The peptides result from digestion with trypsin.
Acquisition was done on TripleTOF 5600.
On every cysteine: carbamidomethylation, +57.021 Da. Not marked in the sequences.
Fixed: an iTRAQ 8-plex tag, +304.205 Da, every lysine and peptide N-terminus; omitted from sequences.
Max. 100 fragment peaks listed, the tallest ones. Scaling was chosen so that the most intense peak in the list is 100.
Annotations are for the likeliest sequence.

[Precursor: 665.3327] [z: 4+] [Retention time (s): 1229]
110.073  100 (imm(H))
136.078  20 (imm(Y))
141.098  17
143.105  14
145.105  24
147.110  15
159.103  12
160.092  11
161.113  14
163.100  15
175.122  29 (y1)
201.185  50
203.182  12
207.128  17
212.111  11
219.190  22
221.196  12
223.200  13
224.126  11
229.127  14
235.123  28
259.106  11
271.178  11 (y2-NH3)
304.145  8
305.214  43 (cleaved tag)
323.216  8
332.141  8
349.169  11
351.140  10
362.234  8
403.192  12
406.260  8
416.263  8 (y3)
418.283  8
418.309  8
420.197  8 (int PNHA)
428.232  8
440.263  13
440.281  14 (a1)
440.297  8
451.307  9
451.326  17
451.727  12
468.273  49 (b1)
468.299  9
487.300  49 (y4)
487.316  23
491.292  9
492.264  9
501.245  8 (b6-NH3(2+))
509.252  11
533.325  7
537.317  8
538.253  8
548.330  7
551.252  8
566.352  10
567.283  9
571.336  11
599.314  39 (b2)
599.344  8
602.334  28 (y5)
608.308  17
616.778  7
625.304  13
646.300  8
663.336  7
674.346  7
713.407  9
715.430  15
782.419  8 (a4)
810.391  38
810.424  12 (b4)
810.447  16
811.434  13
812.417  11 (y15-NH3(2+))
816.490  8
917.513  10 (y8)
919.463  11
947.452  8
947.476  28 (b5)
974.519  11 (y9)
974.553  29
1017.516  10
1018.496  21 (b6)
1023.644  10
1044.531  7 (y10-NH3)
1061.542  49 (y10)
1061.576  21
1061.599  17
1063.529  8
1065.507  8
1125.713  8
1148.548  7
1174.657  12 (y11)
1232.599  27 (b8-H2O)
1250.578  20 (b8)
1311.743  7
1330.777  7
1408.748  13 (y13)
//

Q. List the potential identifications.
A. YMPNHAMTPHISGTTIDAQLR, probability 0.99

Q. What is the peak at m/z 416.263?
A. mz=416.263; ion=y3; description=the last 3 residues (QLR), charge 1+

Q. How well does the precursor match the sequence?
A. Against the calculated m/z of 665.3413, the error is -12.9 ppm.

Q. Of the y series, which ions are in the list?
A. y1, y3, y4, y5, y8, y9, y10, y11 and y13.